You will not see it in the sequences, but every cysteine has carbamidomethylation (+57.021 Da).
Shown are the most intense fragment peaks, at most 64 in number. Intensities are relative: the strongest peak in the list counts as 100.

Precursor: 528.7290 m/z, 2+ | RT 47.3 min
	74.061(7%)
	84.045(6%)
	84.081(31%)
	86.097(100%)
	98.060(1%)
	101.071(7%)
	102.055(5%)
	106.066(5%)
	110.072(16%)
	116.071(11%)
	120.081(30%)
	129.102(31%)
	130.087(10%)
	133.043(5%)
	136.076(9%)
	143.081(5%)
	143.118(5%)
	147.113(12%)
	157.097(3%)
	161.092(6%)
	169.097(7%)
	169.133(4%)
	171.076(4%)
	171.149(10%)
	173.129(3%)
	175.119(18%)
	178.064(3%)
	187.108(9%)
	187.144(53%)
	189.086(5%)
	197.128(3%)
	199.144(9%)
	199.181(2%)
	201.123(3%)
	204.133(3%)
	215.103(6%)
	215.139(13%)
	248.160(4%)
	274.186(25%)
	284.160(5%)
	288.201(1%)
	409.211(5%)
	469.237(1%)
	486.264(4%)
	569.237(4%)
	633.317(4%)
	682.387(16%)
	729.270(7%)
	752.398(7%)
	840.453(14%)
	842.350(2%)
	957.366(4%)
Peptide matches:
#1 VDLCCFDK - very high, 99%
Formula: C44H69N11O15S2
Theoretical neutral mass: 1055.4416 Da
Error: +1.7 ppm
Matched intensity: 45%
Backbone bonds with an ion: 6 of 7
Peak annotations: 147.113 is y1; 409.211 is y3; 569.237 is y4; 729.270 is y5; 842.350 is y6; 957.366 is y7; 215.103 is b2; 129.102 is y1-H2O; 130.087 is y1-NH3; 187.108 is a2; 84.081 is K-NH3 immonium; 86.097 is L/I immonium; 120.081 is F immonium; 133.043 is C(cam) immonium

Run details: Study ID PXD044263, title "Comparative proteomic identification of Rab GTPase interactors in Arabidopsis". This one is from Arabidopsis thaliana. Experimental condition: strain: Col-0; material: roots; treatment: naphthyl acetic acid; dose: 5 µM; time: 3 days after treatment (17 days growth); medium: 0.3x Murashige and Skoog, 1% sucrose, liquid; extract: anti-GFP co-immunoprecipitation of crosslinked microsomes. Digestion protease: trypsin. The instrument was Q Exactive.